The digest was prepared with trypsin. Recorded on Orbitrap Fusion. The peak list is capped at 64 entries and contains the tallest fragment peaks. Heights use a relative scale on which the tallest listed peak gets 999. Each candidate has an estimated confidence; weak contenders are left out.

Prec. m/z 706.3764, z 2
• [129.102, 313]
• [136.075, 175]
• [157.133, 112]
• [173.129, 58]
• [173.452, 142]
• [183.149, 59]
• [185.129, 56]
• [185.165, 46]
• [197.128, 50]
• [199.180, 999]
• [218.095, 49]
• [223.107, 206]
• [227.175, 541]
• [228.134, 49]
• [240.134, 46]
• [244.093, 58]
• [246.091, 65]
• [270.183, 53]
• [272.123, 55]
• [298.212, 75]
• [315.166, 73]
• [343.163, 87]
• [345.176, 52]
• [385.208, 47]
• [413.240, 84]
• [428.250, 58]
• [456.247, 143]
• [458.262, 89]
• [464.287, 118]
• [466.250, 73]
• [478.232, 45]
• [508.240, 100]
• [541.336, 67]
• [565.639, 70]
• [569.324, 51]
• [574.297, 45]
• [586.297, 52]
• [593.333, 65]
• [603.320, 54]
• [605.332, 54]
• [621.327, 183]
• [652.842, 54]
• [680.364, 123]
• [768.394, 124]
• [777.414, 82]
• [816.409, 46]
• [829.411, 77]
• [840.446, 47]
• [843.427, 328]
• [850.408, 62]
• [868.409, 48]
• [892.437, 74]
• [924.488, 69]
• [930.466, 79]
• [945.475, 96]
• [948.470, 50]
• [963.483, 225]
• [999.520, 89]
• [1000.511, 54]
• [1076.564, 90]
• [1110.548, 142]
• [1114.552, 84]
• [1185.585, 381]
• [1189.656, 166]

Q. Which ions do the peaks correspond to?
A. imm Y (136.075); IA-CO internal (157.133); IA internal (185.129); a2 (199.180); y2 (223.107); b2 (227.175); ADG internal (244.093); DGV internal (272.123); b3 (298.212); ADGV internal (343.163); SEK internal (345.176); b4 (413.240); SEKL internal (458.262); y4 (464.287); YSEK internal (508.240); a6 (541.336); b6 (569.324); y5 (593.333); y6 (680.364); y7 (843.427); y8-H2O (924.488); b9-H2O (930.466); b9 (948.470); y9 (999.520); b10 (1076.564); y10 (1114.552); y11 (1185.585); b11 (1189.656)

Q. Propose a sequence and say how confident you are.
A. {"LIADGVYSEKLFG": 0.99}

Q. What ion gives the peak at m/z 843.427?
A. m/z 843.427 is due to y7, that is, the last 7 residues (YSEKLFG), charge 1+.

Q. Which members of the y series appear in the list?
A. y2, y4, y5, y6, y7, y9, y10 and y11.

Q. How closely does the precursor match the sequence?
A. -0.9 ppm, based on a calculated m/z of 706.3770.